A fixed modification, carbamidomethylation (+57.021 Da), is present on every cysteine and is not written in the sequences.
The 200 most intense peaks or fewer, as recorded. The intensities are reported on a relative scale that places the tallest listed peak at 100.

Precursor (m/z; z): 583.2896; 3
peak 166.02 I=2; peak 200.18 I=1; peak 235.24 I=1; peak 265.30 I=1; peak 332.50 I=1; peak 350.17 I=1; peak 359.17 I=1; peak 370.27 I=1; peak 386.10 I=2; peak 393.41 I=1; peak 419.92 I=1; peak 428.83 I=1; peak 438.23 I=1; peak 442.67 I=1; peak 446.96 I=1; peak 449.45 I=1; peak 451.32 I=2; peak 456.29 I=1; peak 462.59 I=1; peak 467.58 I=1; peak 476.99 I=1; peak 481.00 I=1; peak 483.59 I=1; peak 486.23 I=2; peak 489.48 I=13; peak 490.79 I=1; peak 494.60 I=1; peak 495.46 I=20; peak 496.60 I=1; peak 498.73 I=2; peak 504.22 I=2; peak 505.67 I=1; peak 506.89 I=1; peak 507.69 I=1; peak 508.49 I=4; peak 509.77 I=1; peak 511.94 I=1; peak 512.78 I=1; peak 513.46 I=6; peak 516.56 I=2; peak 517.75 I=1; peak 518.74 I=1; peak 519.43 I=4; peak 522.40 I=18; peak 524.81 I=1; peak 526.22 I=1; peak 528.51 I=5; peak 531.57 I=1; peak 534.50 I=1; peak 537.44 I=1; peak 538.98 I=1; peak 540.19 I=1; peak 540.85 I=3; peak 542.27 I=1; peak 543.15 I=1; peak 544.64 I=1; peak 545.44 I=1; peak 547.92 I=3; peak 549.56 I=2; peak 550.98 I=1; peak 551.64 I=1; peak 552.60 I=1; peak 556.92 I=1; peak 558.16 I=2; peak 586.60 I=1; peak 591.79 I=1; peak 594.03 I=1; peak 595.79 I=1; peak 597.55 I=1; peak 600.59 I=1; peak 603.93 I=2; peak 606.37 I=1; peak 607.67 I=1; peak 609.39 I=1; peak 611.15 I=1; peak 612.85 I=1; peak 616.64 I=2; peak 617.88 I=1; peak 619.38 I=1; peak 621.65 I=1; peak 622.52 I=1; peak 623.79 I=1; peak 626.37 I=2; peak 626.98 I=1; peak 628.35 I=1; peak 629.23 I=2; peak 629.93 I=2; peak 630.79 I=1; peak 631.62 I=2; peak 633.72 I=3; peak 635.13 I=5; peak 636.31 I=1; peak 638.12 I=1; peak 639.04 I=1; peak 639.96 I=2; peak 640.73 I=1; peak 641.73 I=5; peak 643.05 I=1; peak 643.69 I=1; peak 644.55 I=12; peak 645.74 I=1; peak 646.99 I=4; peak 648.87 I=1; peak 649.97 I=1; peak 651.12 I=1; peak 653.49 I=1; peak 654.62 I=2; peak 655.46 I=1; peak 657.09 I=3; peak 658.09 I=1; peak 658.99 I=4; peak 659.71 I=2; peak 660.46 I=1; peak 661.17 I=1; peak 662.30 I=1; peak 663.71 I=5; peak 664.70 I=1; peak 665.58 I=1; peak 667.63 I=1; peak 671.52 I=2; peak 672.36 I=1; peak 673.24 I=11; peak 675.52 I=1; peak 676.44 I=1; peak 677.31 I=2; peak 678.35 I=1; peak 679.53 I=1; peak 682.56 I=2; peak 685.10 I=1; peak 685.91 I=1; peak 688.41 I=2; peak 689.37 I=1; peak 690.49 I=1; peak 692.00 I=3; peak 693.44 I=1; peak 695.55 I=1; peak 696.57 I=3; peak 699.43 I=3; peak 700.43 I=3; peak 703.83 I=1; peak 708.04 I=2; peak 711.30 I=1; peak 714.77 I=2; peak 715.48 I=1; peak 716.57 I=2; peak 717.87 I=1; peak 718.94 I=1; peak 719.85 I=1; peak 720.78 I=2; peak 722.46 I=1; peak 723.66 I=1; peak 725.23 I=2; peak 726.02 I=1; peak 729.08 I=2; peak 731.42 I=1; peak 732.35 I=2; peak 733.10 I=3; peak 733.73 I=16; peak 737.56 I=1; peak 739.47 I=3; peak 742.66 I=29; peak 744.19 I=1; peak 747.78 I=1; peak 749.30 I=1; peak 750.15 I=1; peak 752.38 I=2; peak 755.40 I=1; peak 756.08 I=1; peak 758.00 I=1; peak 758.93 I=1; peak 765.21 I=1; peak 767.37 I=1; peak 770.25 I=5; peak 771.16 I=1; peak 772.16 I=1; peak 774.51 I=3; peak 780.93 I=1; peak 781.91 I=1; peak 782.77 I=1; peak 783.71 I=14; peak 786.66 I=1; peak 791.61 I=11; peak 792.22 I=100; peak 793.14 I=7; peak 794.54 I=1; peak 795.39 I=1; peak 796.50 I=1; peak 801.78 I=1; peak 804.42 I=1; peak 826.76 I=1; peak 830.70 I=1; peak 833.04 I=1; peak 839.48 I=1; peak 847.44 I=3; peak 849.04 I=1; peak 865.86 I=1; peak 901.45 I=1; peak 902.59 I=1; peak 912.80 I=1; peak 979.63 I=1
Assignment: DAAKNQAAMNPRNTVF [almost certain, 99%]
Elemental formula: C73H118N24O24S
Monoisotopic mass: 1746.8472 Da
Precursor error: -0.1 ppm
Intensity explained: 43%
Bond coverage: 7 of 15
Source protein: Ribosome-associated molecular chaperone sks2 (sks2, Q10284)
Organism: Schizosaccharomyces pombe
Ions assigned: 847.44 -> y7 | 386.10 -> b4 | 699.43 -> b7 | 770.25 -> b8 | 692.00 -> b13^2 | 742.66 -> b14^2 | 495.46 -> b14^3 | 792.22 -> b15^2 | 522.40 -> b15-H2O^3 | 489.48 -> y8^2 or b14-H2O^3 | 673.24 -> y12-NH3^2 or y12-H2O^2 | 733.73 -> b14-NH3^2 or b14-H2O^2 | 771.16 -> b8+i

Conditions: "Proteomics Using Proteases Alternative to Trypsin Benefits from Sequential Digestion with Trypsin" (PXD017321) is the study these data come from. Organism(s): Schizosaccharomyces pombe OY26. Sample conditions: strain: oy26; material: whole cell lysate; extract: in-gel digest with AspN. Digestion of the proteins employed Asp-N. These are CID spectra acquired on LTQ Orbitrap Elite. Low-resolution MS/MS; allow 0.5 m/z on fragment masses.